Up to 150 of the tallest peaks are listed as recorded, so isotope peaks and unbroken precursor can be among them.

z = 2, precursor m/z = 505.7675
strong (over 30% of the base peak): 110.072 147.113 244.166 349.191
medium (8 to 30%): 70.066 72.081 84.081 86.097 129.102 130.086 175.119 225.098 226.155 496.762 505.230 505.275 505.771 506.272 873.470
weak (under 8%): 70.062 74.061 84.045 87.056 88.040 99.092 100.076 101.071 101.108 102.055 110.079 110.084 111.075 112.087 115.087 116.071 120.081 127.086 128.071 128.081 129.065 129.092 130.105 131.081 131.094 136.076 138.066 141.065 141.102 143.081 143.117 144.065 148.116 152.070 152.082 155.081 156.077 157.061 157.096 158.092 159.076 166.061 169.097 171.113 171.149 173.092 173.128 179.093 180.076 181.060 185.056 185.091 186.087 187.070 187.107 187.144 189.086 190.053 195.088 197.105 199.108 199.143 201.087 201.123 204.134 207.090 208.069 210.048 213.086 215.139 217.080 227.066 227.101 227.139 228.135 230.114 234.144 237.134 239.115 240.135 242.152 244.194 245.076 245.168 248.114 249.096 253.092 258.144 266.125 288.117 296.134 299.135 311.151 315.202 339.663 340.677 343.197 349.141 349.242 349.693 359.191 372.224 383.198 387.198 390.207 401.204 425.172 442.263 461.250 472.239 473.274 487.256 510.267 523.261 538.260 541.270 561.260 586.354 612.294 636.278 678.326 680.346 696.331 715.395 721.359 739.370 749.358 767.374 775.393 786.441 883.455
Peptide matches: {"HSAELTGAPK": 0.99}
Mods: none
Theoretical neutral mass: 1009.5193 Da
Precursor error: +1.2 ppm
Matched intensity: 70%
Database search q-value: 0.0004
Protein match: Endocytosis protein RME-8 (rme-8, G5ED36)
Neutral mass: 1009.520 Da
Assigned peaks:
147.113	y1
244.166	y2
315.202	y3
372.224	y4
473.274	y5
586.354	y6
715.395	y7
786.441	y8
873.470	y9
225.098	b2
296.134	b3
425.172	b4
538.260	b5
696.331	b7
767.374	b8
129.102	y1-H2O
130.086	y1-NH3
226.155	y2-H2O
227.139	y2-NH3
228.135	y5-H2O^2+
349.191	y7-H2O^2+
207.090	b2-H2O
311.151	b6-H2O^2+
678.326	b7-H2O
339.663	b7-H2O^2+
749.358	b8-H2O
197.105	a2
510.267	a5
739.370	a8
496.762	p-H2O^2+
505.771	p^2+
101.071	internal GA-CO
129.065	internal GA
131.081	internal SA-CO
141.065	internal SA-H2O
141.102	internal AP-CO
159.076	internal SA
169.097	internal AP
173.092	internal AE-CO
187.144	internal LT-CO
201.087	internal AE
215.139	internal LT
230.114	internal TGA
288.117	internal SAE
343.197	internal LTGA
401.204	internal SAEL
70.066	imm P
74.061	imm T
84.045	imm E-H2O
84.081	imm K-NH3
86.097	imm L/I
101.108	imm K
102.055	imm E
110.072	imm H
111.075	imm H isotope
130.105	y1-H2O isotope
148.116	y1 isotope
245.168	y2 isotope
349.693	y7-H2O^2+ isotope
506.272	p^2+ isotope

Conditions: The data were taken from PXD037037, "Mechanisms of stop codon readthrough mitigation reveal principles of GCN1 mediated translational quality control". The study's record names Caenorhabditis elegans and Homo sapiens. Protease used: trypsin. Instrument and fragmentation method: Q Exactive HF, HCD.